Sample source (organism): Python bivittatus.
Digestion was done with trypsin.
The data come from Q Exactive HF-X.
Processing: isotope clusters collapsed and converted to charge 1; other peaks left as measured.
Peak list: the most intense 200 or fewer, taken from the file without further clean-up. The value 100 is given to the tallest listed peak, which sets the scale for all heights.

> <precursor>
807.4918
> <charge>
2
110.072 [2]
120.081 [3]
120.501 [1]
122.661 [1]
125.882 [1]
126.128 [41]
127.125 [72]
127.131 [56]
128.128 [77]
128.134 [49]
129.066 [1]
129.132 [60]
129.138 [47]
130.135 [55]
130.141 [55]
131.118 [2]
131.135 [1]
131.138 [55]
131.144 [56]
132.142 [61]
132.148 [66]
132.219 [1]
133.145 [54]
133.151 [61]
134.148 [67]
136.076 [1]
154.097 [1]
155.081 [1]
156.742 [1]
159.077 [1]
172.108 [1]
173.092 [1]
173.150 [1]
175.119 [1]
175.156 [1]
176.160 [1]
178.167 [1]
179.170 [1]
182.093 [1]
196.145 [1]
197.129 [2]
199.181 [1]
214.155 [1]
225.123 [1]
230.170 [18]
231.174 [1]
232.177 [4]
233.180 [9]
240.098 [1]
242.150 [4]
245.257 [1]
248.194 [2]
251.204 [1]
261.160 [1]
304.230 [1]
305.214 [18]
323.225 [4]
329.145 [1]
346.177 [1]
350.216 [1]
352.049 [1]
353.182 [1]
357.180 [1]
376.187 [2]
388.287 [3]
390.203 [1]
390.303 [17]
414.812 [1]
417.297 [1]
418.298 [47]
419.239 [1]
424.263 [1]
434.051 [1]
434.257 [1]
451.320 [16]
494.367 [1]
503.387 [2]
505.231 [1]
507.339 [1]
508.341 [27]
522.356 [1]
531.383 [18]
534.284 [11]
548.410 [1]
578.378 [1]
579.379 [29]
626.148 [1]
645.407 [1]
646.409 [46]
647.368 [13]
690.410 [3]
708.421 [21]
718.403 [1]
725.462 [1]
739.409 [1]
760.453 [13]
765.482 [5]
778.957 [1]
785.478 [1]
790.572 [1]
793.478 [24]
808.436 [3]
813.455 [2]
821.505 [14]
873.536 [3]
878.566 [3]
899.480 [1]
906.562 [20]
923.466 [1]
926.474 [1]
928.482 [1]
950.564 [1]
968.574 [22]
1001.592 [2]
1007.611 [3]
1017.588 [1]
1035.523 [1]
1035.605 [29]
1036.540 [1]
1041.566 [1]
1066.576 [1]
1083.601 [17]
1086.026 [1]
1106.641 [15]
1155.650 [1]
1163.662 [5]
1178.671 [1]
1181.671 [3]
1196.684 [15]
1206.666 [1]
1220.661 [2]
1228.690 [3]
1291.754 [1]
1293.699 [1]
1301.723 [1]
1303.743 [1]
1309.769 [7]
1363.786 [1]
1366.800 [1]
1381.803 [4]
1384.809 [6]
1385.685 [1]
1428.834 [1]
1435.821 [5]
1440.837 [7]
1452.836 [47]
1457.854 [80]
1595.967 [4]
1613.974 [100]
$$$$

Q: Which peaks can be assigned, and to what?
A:
ion	m/z
parent	1613.974
tag reporter	128.128
tag reporter	127.125
tag reporter	134.148
tag reporter	132.148
tag reporter	132.142
tag reporter	133.151
tag reporter	129.132
tag reporter	131.144
tag reporter	127.131
tag reporter	131.138
tag reporter	130.141
tag reporter	130.135
tag reporter	133.145
tag reporter	128.134
tag reporter	129.138
b1	418.298
b3	646.409
tag reporter	126.128
b6	1035.605
y3	579.379
y2	508.341
b4	793.478
y6	968.574
y4	708.421
b5	906.562
whole tag	305.214
b2	531.383
y7	1083.601
a1	390.303
y1	451.320
b7	1106.641
y8	1196.684
y5	821.505
b8	1163.662
a4	765.482
immonium F	120.081
a5	878.566
a6	1007.611
y4-H2O	690.410
a2	503.387
int IDF	376.187
y6-H2O	950.564
tag reporter	131.135
int FL	261.160
int DFLE	505.231
int AG	129.066
y7-NH3	1066.576
b6-H2O	1017.588
int FLE	390.203
y8-H2O	1178.671

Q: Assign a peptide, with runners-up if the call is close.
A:
1. (+304.21)-LIDFLEAGK(+304.21), 0.99

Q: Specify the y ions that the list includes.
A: y1, y2, y3, y4, y5, y6, y7 and y8.

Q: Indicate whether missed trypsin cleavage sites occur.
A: It has none.

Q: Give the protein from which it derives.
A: RNA helicase (DDX17, A0A9F2RA82), residues 220 to 228 (shared; other genes: 1).